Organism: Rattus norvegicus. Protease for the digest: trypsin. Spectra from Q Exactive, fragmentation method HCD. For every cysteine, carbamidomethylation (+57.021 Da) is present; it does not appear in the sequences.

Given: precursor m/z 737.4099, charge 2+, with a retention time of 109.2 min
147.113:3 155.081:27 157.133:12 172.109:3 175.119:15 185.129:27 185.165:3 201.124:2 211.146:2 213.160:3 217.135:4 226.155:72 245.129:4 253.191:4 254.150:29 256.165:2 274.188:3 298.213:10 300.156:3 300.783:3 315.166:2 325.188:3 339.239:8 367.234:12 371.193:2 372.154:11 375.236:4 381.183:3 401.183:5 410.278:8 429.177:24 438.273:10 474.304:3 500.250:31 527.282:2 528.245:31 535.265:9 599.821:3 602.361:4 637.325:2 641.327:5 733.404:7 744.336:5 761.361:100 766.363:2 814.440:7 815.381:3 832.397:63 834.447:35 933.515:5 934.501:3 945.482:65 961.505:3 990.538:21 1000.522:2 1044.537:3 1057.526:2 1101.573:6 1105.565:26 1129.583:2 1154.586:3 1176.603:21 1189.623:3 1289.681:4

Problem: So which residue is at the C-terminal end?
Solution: Arginine, symbol R.

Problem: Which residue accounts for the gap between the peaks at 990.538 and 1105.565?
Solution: gap=115.027; residue=aspartate (D); residue mass=115.027

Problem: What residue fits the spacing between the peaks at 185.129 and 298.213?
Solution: Gap 113.084: leucine or isoleucine (L/I), residue mass 113.084.

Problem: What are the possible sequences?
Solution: LALADGVTMQVTVR, probability 99%

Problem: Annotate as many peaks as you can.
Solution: y7 834.447; b2 185.129; y10 1105.565; y9 990.538; y11 1176.603; y1 175.119; a2 157.133; b3 298.213; y6 733.404; y8 933.515; y5 602.361; y3 375.236; y12 1289.681; int(LAD) 300.156; y4 474.304; y2 274.188; int(ALAD) 371.193; int(ALA) 256.165; b10 1000.522

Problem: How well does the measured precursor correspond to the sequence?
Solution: The expected m/z is 737.4083, making the error +2.1 ppm.